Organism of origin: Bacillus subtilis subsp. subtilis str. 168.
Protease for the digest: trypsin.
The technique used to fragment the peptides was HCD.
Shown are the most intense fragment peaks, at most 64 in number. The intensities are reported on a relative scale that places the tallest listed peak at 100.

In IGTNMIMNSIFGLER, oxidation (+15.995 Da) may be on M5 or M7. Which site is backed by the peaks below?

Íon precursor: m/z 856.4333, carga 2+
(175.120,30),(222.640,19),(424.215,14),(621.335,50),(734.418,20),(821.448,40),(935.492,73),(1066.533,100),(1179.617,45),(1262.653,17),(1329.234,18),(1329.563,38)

Take y9 at 1066.533 and y10 at 1179.617: this evidence fits M5 and not M7. Modification site M5, peptide IGTNM(ox)IMNSIFGLER.

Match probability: 0.99
Peak assignments:
- 175.120: y1
- 621.335: y5
- 734.418: y6
- 821.448: y7
- 935.492: y8
- 1066.533: y9
- 1179.617: y10
- 1262.653: y11-64